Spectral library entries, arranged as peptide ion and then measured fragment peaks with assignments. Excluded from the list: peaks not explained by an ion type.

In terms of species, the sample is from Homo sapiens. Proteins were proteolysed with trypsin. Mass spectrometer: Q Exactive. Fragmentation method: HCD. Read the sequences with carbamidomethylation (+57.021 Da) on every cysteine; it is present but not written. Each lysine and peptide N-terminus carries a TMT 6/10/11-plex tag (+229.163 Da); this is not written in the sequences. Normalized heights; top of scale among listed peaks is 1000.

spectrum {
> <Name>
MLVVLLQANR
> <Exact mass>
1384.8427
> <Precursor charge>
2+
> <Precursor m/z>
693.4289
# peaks
#1 m_z=230.170; height=1000; label=cleaved tag
#2 m_z=672.432; height=558; label=b4
#3 m_z=785.516; height=505; label=b5
#4 m_z=573.363; height=503; label=b3
#5 m_z=361.211; height=453; label=b1
#6 m_z=474.295; height=434; label=b2
#7 m_z=1025.646; height=369; label=y9
#8 m_z=175.119; height=305; label=y1
#9 m_z=333.216; height=235; label=a1
#10 m_z=912.564; height=234; label=y8
#11 m_z=813.494; height=194; label=y7
#12 m_z=714.426; height=135; label=y6
#13 m_z=898.600; height=122; label=b6
#14 m_z=272.135; height=114; label=y2-NH3
#15 m_z=601.343; height=106; label=y5
#16 m_z=242.150; height=85; label=internal LQ
#17 m_z=446.299; height=79; label=a2
#18 m_z=312.229; height=77; label=internal LVV
#19 m_z=158.093; height=74; label=y1-NH3
#20 m_z=213.160; height=62; label=internal LV
#21 m_z=360.198; height=61; label=y3
#22 m_z=343.172; height=55; label=y3-NH3
#23 m_z=471.232; height=53; label=y4-NH3
#24 m_z=185.165; height=49; label=internal LV-CO
#25 m_z=425.312; height=49; label=internal LVVL
}
How sure: 99%

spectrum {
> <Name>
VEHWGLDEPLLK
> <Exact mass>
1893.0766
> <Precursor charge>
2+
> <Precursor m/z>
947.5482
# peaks
#1 m_z=230.170; height=1000; label=cleaved tag
#2 m_z=376.275; height=743; label=y1
#3 m_z=458.281; height=534; label=b2
#4 m_z=595.340; height=485; label=b3
#5 m_z=699.497; height=434; label=y4
#6 m_z=1066.553; height=363; label=b7
#7 m_z=828.536; height=359; label=y5
#8 m_z=329.239; height=292; label=b1
#9 m_z=1195.591; height=285; label=b8
#10 m_z=1113.672; height=247; label=y8
#11 m_z=1299.748; height=221; label=y9
#12 m_z=301.243; height=213; label=a1
#13 m_z=781.422; height=181; label=b4
#14 m_z=753.423; height=170; label=a4
#15 m_z=489.360; height=167; label=y2
#16 m_z=567.344; height=166; label=a3
#17 m_z=943.566; height=152; label=y6
#18 m_z=533.779; height=145; label=b7++
#19 m_z=1405.733; height=132; label=b10
#20 m_z=267.109; height=83; label=internal EH
#21 m_z=838.441; height=78; label=b5
#22 m_z=810.529; height=75; label=y5-H2O
#23 m_z=951.532; height=73; label=b6
#24 m_z=1518.815; height=63; label=b11
#25 m_z=430.285; height=61; label=a2
#26 m_z=598.301; height=61; label=b8++
#27 m_z=249.097; height=54; label=internal EH-H2O
#28 m_z=1056.654; height=54; label=y7
}
How sure: 99%

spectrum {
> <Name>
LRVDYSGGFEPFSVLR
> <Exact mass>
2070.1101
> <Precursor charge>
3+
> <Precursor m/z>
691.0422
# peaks
#1 m_z=357.229; height=1000; label=b4++
#2 m_z=718.425; height=816; label=y6
#3 m_z=120.081; height=443; label=imm(F)
#4 m_z=677.353; height=420; label=b10++
#5 m_z=175.119; height=372; label=y1
#6 m_z=230.170; height=273; label=cleaved tag
#7 m_z=696.424; height=266; label=b4-NH3
#8 m_z=621.372; height=215; label=y5
#9 m_z=136.076; height=207; label=imm(Y)
#10 m_z=539.298; height=204; label=b8++
#11 m_z=612.832; height=194; label=b9++
#12 m_z=474.303; height=189; label=y4
#13 m_z=314.150; height=170; label=internal PFS-H2O
#14 m_z=1077.590; height=167; label=b8
#15 m_z=1358.669; height=162; label=y12
#16 m_z=332.161; height=155; label=internal PFS
#17 m_z=250.181; height=146; label=b2++
#18 m_z=713.450; height=133; label=b4
#19 m_z=217.134; height=126; label=internal PF-CO
#20 m_z=1353.700; height=122; label=b10
#21 m_z=482.329; height=121; label=b2-NH3
#22 m_z=847.468; height=109; label=y7
#23 m_z=271.176; height=106; label=y2-NH3
#24 m_z=1108.578; height=103; label=y10
#25 m_z=245.128; height=103; label=internal PF
#26 m_z=1325.705; height=99; label=a10
#27 m_z=726.382; height=90; label=b11++ 13C
#28 m_z=725.881; height=86; label=b11++
#29 m_z=799.415; height=86; label=b12++
#30 m_z=1195.608; height=85; label=y11
#31 m_z=343.254; height=84; label=b1
#32 m_z=288.203; height=82; label=y2
#33 m_z=1060.562; height=82; label=b8-NH3
}
How sure: 99%

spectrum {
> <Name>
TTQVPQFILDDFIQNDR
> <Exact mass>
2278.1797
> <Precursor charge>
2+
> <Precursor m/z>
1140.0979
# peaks
#1 m_z=560.325; height=1000; label=b3
#2 m_z=1620.804; height=655; label=y13
#3 m_z=659.395; height=505; label=b4
#4 m_z=907.430; height=382; label=y7
#5 m_z=792.401; height=378; label=y6
#6 m_z=631.399; height=286; label=a4
#7 m_z=230.171; height=242; label=cleaved tag
#8 m_z=432.266; height=231; label=b2
#9 m_z=175.119; height=228; label=y1
#10 m_z=532.332; height=212; label=a3
#11 m_z=331.219; height=176; label=b1
#12 m_z=542.314; height=152; label=b3-H2O
#13 m_z=226.119; height=101; label=internal PQ
#14 m_z=373.188; height=90; label=internal PQF
#15 m_z=532.249; height=78; label=y4
#16 m_z=1395.691; height=76; label=y11
#17 m_z=1135.542; height=73; label=y9
#18 m_z=303.224; height=71; label=a1
#19 m_z=884.505; height=68; label=b6
#20 m_z=1031.576; height=67; label=b7
#21 m_z=1719.881; height=60; label=y14
#22 m_z=1022.456; height=36; label=y8
#23 m_z=486.272; height=36; label=internal PQFI
#24 m_z=414.256; height=34; label=b2-H2O
#25 m_z=120.081; height=33; label=imm(F)
#26 m_z=1948.971; height=33; label=y16
#27 m_z=714.384; height=33; label=internal PQFILD
#28 m_z=1487.804; height=30; label=b11
#29 m_z=1603.787; height=24; label=y13-NH3
}
How sure: 99%